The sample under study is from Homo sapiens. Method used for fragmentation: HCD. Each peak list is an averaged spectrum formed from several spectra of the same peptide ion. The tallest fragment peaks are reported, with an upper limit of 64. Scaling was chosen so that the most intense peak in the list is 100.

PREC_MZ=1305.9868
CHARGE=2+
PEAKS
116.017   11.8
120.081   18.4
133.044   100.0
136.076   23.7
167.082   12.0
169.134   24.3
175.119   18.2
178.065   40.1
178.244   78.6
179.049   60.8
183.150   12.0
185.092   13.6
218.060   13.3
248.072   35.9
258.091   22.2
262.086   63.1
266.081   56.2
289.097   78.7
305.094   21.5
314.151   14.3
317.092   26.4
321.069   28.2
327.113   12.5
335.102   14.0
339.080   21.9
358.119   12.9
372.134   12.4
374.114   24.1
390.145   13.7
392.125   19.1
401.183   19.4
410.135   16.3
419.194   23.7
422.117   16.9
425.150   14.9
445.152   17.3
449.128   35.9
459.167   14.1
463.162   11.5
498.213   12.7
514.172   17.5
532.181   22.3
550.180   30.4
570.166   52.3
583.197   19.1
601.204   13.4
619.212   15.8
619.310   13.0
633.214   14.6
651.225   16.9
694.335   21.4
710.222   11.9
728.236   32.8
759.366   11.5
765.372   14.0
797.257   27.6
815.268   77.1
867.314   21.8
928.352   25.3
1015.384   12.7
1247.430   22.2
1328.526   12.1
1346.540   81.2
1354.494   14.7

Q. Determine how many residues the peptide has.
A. Its length is 23 residues.

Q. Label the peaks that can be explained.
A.
179.049 y1
266.081 y2
410.135 y4
570.166 y5
728.236 y7
815.268 y8
928.352 y9
1015.384 y10
1346.540 y13
262.086 b2
422.117 b3
550.180 b4
651.225 b5
248.072 y2-H2O
335.102 y3-H2O
392.125 y4-H2O
710.222 y7-H2O
797.257 y8-H2O
1328.526 y13-H2O
633.214 b5-H2O
867.314 b7-H2O
1247.430 b10-H2O
167.082 int(PS-H2O)
185.092 int(PS)
218.060 int(C(cam)G)
289.097 int(C(cam)Q)
305.094 int(C(cam)GS)
321.069 int(C(cam)C(cam))
372.134 int(C(cam)QT-H2O)
390.145 int(C(cam)QT)
419.194 int(PSFS)
449.128 int(C(cam)C(cam)Q)
619.310 int(PSFSIS)
120.081 imm. F
133.044 imm. C(cam)
136.076 imm. Y

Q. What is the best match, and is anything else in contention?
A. TC(cam)C(cam)QTSFC(cam)GYPSFSISGTC(cam)GSSC(cam) (99%)

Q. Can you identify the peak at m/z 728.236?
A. That's y7 at m/z 728.236, in other words the last 7 residues (GTCGSSC), charge 1+.

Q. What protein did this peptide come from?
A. Keratin-associated protein 1-5 (KRTAP1-5, Q9BYS1), residues 2 to 24.

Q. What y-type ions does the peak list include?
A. y1, y2, y4, y5, y7, y8, y9, y10 and y13.

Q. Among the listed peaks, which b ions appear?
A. b2, b3, b4 and b5.